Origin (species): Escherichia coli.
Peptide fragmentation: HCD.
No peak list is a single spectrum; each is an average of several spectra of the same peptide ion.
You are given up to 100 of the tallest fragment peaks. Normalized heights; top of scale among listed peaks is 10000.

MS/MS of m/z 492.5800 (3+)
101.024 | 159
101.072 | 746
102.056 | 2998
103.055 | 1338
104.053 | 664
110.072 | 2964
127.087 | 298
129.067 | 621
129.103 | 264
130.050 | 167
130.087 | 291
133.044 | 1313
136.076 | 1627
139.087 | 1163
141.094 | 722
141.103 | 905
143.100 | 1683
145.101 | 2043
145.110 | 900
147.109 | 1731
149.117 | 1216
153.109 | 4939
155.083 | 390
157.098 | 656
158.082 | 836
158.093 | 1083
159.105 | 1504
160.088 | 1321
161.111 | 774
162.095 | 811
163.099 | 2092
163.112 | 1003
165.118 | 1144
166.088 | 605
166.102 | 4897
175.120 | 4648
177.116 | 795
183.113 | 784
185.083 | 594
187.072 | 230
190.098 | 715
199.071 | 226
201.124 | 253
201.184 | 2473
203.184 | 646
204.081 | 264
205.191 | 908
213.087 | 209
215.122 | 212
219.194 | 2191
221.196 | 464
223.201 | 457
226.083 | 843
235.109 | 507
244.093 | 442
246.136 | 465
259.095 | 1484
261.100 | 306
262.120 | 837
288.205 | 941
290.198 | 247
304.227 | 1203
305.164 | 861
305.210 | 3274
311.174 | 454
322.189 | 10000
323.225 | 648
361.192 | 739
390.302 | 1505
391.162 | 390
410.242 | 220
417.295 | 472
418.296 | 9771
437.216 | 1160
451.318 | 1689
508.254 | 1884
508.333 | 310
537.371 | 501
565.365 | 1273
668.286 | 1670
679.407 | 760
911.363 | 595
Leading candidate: (+304.21)-LFNEC(+57.02)ADFR
Chance of being right: 99%
Mods: an iTRAQ 8-plex tag on the N-terminus and carbamidomethylation on C5; Monoisotopic mass: 1474.7182 Da; Matched intensity: 41%; Protein match: Nus factor SuhB (suhB, P0ADG4); Position in protein: 175-183; Species: Escherichia coli; Residues whose order the peaks leave open: none
Peaks accounted for:
mz,ion
102.056,E immonium
133.044,C(cam) immonium
158.093,y(1)-NH3
175.120,y(1)
305.164,y(2)-NH3
305.210,intact tag
322.189,y(2)
390.302,a(1)
391.162,internal FNE
418.296,b(1)
437.216,y(3)
508.254,y(4)
537.371,a(2)
565.365,b(2)
668.286,y(5)
679.407,b(3)
911.363,y(7)